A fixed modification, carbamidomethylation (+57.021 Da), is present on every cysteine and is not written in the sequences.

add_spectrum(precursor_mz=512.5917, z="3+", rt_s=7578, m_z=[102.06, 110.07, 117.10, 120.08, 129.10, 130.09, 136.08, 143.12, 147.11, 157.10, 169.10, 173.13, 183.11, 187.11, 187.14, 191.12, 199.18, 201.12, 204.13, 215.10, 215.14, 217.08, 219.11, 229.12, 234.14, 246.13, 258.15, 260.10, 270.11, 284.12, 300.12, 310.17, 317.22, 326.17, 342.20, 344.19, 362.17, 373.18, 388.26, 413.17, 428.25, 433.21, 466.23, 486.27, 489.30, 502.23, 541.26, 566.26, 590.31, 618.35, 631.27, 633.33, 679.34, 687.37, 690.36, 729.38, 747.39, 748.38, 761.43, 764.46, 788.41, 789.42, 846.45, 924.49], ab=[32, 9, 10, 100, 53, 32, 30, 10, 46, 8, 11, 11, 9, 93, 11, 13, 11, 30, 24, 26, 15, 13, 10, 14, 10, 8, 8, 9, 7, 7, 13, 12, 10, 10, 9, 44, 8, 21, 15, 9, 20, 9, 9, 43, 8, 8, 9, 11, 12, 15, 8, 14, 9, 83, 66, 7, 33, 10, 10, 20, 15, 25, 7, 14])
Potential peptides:
  DVFASEVTPSDLQK [99%]
Molecular formula: C67H106N16O25; Precursor mass error: +1.1 ppm; Explained intensity: 48%; Cleavages seen: 8 of 13; Protein: Protein ELYS (AHCTF1, Q8WYP5); Order not fixed by the main ion series: D1-V2, S5-V7, S10-D11, L12-Q13
Fragment assignments: 147.11 [y1+ +K]; 388.26 [y3+ +LQ]; 590.31 [y5+ +SD]; 687.37 [y6+ +P]; 344.19 [y6++]; 788.41 [y7+ +T]; 215.10 [b2+ +DV]; 362.17 [b3+ +F]; 433.21 [b4+ +A]; 129.10 [y1-H2O+]; 130.09 [y1-NH3+]; 258.15 [y2-NH3+]; 502.23 [b5-H2O+]; 631.27 [b6-H2O+]; 187.11 [a2+]; 300.12 [int. PSD]; 541.26 [int. PSDLQ]; 102.06 [E immonium]; 120.08 [F immonium]

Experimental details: Material from Homo sapiens was analysed. Sample details: material: colorectal tissue, microdissected cells (FFPE); clinical group: adenoma. Digest: trypsin. Ion dissociation was performed by HCD.